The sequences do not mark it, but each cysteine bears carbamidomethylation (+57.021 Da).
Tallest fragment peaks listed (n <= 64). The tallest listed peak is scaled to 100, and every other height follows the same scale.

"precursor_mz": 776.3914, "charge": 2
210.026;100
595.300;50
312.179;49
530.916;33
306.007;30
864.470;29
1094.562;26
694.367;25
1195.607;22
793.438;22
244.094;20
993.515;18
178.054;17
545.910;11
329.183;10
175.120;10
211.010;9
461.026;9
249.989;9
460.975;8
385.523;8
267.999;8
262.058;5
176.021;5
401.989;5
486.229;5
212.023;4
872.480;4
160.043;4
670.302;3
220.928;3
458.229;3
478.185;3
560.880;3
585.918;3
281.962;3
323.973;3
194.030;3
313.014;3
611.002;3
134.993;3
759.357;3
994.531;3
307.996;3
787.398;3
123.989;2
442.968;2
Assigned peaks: y1 175.120; b3 244.094; y2 312.179; b5 458.229; y5 595.300; b7-H2O 670.302; y6 694.367; b8 759.357; y7 793.438; y8 864.470; y9 993.515; y10 1094.562; y11 1195.607
Interpretation: AGDITTEAVVPADHR (prob. 0.99)
Modified residues: none
Molecular formula: C65H106N20O24
Calculated mass: 1550.7689 Da
Precursor mass error: -0.4 ppm
Explained intensity: 46%
Backbone bonds with an ion: 10 of 14
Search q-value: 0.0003
Neutral mass: 1550.768 Da

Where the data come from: The sample was digested using trypsin. Instrument for these spectra: Q Exactive.